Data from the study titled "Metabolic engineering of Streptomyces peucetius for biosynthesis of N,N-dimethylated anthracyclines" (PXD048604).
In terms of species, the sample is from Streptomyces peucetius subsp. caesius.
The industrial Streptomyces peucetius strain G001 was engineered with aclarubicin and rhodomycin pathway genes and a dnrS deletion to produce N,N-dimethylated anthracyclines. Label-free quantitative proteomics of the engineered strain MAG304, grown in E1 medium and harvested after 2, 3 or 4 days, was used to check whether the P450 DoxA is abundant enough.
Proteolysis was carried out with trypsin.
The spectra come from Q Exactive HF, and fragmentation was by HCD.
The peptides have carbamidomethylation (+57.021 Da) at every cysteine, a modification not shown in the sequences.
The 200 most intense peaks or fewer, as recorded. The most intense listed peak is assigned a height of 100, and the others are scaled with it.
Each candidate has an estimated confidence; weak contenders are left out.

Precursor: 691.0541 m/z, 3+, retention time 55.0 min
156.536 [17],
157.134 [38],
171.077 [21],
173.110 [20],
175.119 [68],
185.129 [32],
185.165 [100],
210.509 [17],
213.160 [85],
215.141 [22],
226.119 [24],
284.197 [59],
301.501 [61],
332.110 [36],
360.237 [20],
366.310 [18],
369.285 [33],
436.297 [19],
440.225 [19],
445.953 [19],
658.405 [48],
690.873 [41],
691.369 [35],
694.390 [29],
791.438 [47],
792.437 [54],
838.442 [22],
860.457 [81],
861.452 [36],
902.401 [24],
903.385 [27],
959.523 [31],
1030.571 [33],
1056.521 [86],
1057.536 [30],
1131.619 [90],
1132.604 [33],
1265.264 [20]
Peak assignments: {"175.119": "y1", "360.237": "y3", "658.405": "y7", "860.457": "y9", "959.523": "y10", "1030.571": "y11", "1131.619": "y12", "213.160": "b2", "284.197": "b3", "185.165": "a2", "157.134": "internal AL-CO", "185.129": "internal AL", "215.141": "internal LT", "332.110": "internal TDD"}
Matches:
* LVALLTDDVTAVSDGAGLGKR 90%
Formula: C89H155N25O31
Bond coverage: 9 of 20
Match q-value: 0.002
Measured neutral mass: 2070.140 Da
Order not fixed by the main ion series: L1-V2, L4-V9, S13-D14, G15-L18, G19-K20